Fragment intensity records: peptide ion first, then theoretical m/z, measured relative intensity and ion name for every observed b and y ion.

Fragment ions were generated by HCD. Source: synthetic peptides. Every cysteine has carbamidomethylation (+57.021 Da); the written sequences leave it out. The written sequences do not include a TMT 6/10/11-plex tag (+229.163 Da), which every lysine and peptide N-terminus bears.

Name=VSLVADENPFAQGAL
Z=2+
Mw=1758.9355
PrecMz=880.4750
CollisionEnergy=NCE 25
[132.102, 3] = y1
[203.139, 3] = y2
[388.219, 19] = y4
[416.271, 4] = b2
[459.256, 9] = y5
[529.355, 7] = b3
[628.423, 21] = b4
[699.460, 14] = b5
[703.377, 20] = y7
[814.487, 16] = b6
[943.530, 20] = b7
[1057.573, 100] = b8
[1301.694, 20] = b10
[1372.731, 27] = b11

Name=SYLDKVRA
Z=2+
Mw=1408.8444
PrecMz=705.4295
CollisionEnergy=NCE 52
[246.156, 20] = y2
[317.202, 100] = b1
[345.224, 12] = y3
[351.745, 4] = y4(2+)
[480.266, 56] = b2
[593.350, 21] = b3
[702.482, 30] = y4
[708.377, 74] = b4
[817.509, 5] = y5

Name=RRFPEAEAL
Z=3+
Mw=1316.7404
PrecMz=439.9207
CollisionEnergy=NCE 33
[132.102, 26] = y1
[203.139, 9] = y2
[458.272, 15] = b5(2+)
[493.790, 11] = b6(2+)
[558.312, 100] = b7(2+)
[593.830, 28] = b8(2+)

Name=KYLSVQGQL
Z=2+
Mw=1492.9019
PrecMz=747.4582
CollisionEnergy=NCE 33
[260.160, 5] = y2
[317.182, 4] = y3
[445.241, 5] = y4
[475.807, 37] = b4(2+)
[525.342, 33] = b5(2+)
[587.428, 12] = b1
[589.371, 90] = b6(2+)
[617.882, 52] = b7(2+)
[681.911, 100] = b8(2+)
[750.491, 6] = b2
[863.576, 11] = b3
[950.608, 19] = b4
[1049.676, 19] = b5
[1177.734, 13] = b6
[1234.756, 7] = b7

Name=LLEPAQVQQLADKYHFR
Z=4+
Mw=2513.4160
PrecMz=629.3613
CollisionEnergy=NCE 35
[175.119, 8] = y1
[322.187, 4] = y2
[343.254, 11] = b1
[456.338, 18] = b2
[459.246, 3] = y3
[490.287, 27] = y5(2+)
[547.801, 6] = y6(2+)
[583.319, 19] = y7(2+)
[585.381, 100] = b3
[622.310, 3] = y4
[639.861, 22] = y8(2+)
[682.434, 5] = b4
[703.891, 29] = y9(2+)
[753.471, 34] = b5
[767.920, 40] = y10(2+)
[817.454, 30] = y11(2+)
[881.529, 38] = b6
[917.002, 3] = y13(2+)
[979.568, 3] = y5
[980.598, 8] = b7
[1094.594, 2] = y6
[1165.632, 4] = y7
[1278.716, 2] = y8
[1406.774, 1] = y9

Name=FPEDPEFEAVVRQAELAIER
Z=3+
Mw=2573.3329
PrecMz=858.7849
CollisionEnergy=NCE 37
[175.119, 28] = y1
[304.162, 2] = y2
[377.239, 39] = b1
[417.246, 2] = y3
[488.283, 2] = y4
[601.367, 8] = y5
[603.334, 4] = b3
[677.894, 16] = y12(2+)
[718.361, 48] = b4
[730.409, 2] = y6
[801.446, 4] = y7
[815.949, 14] = y14(2+)
[823.425, 2] = b12(2+)
[928.997, 100] = y16(2+)
[929.505, 86] = y8
[944.456, 9] = b6
[986.510, 4] = y17(2+)
[987.494, 11] = b15(2+)
[1044.036, 3] = b16(2+)
[1079.555, 6] = b17(2+)
[1091.525, 2] = b7
[1099.558, 25] = y19(2+)
[1136.097, 1] = b18(2+)
[1200.618, 6] = b19(2+)
[1220.567, 2] = b8
[1291.604, 2] = b9

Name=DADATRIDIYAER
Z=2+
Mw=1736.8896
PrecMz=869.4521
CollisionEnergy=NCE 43
[175.119, 100] = y1
[304.162, 5] = y2
[345.197, 35] = b1
[375.199, 10] = y3
[416.234, 11] = b2
[430.227, 4] = b6(2+)
[531.261, 52] = b3
[538.262, 10] = y4
[544.283, 27] = b8(2+)
[602.298, 17] = b4
[604.325, 13] = y10(2+)
[651.346, 49] = y5
[682.356, 5] = b10(2+)
[697.357, 12] = y12(2+)
[703.346, 8] = b5
[766.373, 10] = y6
[859.447, 5] = b6
[879.457, 7] = y7
[1087.558, 7] = b8

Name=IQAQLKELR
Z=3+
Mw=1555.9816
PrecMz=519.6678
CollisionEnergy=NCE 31
[175.119, 19] = y1
[288.203, 52] = y2
[343.254, 6] = b1
[471.313, 6] = b2
[542.350, 3] = b3
[570.879, 13] = b6(2+)
[607.875, 13] = y8(2+)
[635.400, 100] = b7(2+)
[670.409, 3] = b4
[691.942, 23] = b8(2+)

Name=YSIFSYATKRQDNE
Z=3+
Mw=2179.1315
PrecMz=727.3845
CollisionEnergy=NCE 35
[148.060, 5] = y1
[262.103, 11] = y2
[393.234, 84] = b1
[480.266, 68] = b2
[505.189, 5] = y4
[509.778, 11] = y6(2+)
[560.301, 11] = y7(2+)
[593.350, 100] = b3
[595.820, 11] = y8(2+)
[661.290, 16] = y5
[677.352, 16] = y9(2+)
[720.868, 26] = y10(2+)
[740.418, 63] = b4
[760.432, 42] = b9(2+)
[794.402, 32] = y11(2+)
[827.450, 58] = b5
[850.944, 21] = y12(2+)
[894.460, 74] = y13(2+)
[990.513, 21] = b6
[1018.548, 5] = y6
[1061.551, 11] = b7
[1119.596, 11] = y7
[1190.633, 5] = y8

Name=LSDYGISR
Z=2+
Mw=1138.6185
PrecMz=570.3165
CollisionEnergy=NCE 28
[175.119, 19] = y1
[262.151, 3] = y2
[343.254, 11] = b1
[430.286, 3] = b2
[432.257, 3] = y4
[545.313, 99] = b3
[595.320, 100] = y5
[708.377, 3] = b4
[710.347, 1] = y6
[765.398, 16] = b5
[797.379, 12] = y7
[878.482, 13] = b6
[965.514, 9] = b7

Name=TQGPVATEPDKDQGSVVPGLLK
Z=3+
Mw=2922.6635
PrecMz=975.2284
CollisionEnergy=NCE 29
[331.218, 17] = b1
[376.276, 42] = y1
[459.276, 17] = b2
[489.360, 8] = y2
[516.298, 17] = b3
[712.419, 17] = b5
[756.518, 100] = y5
[783.456, 17] = b6
[849.459, 50] = b12(2+)
[850.030, 67] = y12(2+)
[855.586, 17] = y6
[884.504, 17] = b7
[956.069, 33] = y14(2+)
[985.515, 17] = b15(2+)
[1013.547, 33] = b8
[1035.049, 17] = b16(2+)
[1084.584, 42] = b17(2+)
[1098.708, 8] = y9
[1106.633, 8] = y17(2+)
[1225.626, 42] = b10
[1233.204, 8] = y20(2+)

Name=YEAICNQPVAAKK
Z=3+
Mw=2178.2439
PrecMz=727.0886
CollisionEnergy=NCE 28
[367.270, 9] = y2(2+)
[376.276, 25] = y1
[393.234, 21] = b1
[402.789, 17] = y3(2+)
[438.308, 31] = y4(2+)
[522.276, 26] = b2
[536.368, 100] = y6(2+)
[593.313, 29] = b3
[600.397, 10] = y7(2+)
[657.419, 12] = y8(2+)
[706.397, 64] = b4
[733.534, 11] = y2
[737.434, 36] = y9(2+)
[793.976, 8] = y10(2+)
[804.571, 17] = y3
[829.495, 18] = y11(2+)
[866.428, 15] = b5
[875.608, 25] = y4
[894.016, 14] = y12(2+)
[902.495, 13] = b12(2+)
[980.471, 9] = b6
[1071.729, 31] = y6
[1108.529, 23] = b7

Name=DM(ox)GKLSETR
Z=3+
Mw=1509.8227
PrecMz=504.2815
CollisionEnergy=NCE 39
[175.119, 26] = y1
[276.167, 100] = y2
[345.197, 13] = b1
[405.209, 3] = y3
[453.760, 5] = b4(2+)
[481.795, 2] = y6(2+)
[492.233, 4] = b2
[510.306, 25] = y7(2+)
[553.818, 4] = b6(2+)
[583.824, 3] = y8(2+)
[605.325, 3] = y5
[618.339, 16] = b7(2+)
[668.863, 2] = b8(2+)

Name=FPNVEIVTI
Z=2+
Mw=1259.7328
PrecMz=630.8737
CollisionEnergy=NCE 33
[132.102, 6] = y1
[233.150, 35] = y2
[332.218, 3] = y3
[377.239, 10] = b1
[588.334, 23] = b3
[687.403, 25] = b4
[816.445, 100] = b5
[929.529, 52] = b6
[1028.598, 18] = b7